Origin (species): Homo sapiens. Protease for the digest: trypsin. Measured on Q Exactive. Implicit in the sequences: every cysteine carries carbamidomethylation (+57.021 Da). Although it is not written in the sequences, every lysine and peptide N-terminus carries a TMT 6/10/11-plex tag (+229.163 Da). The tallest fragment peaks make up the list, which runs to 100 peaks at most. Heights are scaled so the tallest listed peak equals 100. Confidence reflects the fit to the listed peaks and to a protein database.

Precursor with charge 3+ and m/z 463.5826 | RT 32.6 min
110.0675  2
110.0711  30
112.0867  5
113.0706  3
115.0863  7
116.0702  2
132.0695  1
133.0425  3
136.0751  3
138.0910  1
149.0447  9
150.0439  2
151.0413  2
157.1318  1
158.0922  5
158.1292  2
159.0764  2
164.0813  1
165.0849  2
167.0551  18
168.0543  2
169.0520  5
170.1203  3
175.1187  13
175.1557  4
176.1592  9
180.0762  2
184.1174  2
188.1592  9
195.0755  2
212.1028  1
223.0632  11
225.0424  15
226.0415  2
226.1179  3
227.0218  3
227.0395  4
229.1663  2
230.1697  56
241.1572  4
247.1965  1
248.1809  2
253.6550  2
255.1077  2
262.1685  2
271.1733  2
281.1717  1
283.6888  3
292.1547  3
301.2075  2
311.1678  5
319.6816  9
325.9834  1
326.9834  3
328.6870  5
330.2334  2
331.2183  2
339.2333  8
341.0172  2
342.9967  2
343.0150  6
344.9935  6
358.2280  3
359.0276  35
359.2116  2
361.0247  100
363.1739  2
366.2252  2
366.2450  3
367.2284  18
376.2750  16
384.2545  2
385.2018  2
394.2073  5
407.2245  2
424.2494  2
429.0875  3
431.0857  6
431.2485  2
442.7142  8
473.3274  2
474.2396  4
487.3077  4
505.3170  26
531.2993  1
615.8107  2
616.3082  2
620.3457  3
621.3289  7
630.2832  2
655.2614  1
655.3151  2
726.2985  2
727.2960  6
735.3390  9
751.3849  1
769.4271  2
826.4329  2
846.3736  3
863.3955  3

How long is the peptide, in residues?
Its length is 7 residues.

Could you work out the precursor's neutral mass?
1387.726 Da, found by subtracting 1.00728 from the m/z and multiplying the difference by 3.

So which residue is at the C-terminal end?
Lysine, written K.

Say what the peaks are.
{"230.1697": "cleaved tag", "110.0711": "imm(H)", "505.3170": "y2+", "367.2284": "b1+", "376.2750": "y1+", "319.6816": "b3++", "339.2333": "a1+", "442.7142": "b5++", "621.3289": "b3-NH3+", "311.1678": "b3-NH3++", "112.0867": "imm(R-NH3)", "487.3077": "y2-H2O+", "620.3457": "y3+", "262.1685": "b2++", "253.6550": "b2-NH3++", "184.1174": "b1++", "385.2018": "b4++", "751.3849": "y4+"}

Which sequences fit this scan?
HRDMN(+0.98)EK - very high

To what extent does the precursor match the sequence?
Referenced to the computed m/z of 463.5834, the error is -1.7 ppm.

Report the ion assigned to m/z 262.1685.
m/z 262.1685 is identified as b2++, representing the first 2 residues (HR), charge 2+.